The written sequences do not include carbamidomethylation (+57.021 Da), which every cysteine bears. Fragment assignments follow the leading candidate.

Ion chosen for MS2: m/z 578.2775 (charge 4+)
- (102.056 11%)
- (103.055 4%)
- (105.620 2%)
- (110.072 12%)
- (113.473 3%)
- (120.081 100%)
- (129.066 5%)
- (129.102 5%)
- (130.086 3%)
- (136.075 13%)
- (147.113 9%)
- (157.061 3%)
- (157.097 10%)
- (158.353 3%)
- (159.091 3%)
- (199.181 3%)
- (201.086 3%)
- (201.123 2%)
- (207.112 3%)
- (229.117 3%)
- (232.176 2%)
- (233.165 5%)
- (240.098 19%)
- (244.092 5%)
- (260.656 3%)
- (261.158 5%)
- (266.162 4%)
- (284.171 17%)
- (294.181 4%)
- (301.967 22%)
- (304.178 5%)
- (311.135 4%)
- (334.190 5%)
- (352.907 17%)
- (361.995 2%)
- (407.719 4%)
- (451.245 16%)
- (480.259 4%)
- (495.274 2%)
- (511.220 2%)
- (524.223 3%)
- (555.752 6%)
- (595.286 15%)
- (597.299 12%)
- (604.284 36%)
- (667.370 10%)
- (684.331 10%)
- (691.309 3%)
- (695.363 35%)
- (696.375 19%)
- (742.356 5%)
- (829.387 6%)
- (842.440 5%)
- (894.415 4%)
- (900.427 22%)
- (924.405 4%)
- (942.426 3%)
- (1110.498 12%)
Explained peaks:
147.113,y1
284.171,y2
597.299,y5
684.331,y6
942.426,y8
1110.498,y10
555.752,y10^2
604.284,y11^2
691.309,y13^2
304.178,b2
451.245,b3
695.363,b5
842.440,b6
129.102,y1-H2O
130.086,y1-NH3
266.162,y2-H2O
924.405,y8-H2O
595.286,y11-H2O^2
667.370,a5
201.086,int(AE)
102.056,immonium E
110.072,immonium H
120.081,immonium F
Possible peptides:
#1 FRFPFFSSSPPAEESPTDHK (confidence 99%)
Elemental formula: C107H148N26O32 | Mass error: +2.4 ppm | Intensity explained: 60% | Backbone bonds with an ion: 12 of 19 | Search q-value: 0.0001 | Neutral mass: 2309.081 Da | Stretches of unproven order: F1-R2, P4-F5, P11-A12, P16-D18

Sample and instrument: Sample from Arabidopsis thaliana. Conditions of this sample: strain: Columbia-0; genotype: wild type. Digest: trypsin. Note that the data were acquired on Q Exactive HF with HCD fragmentation.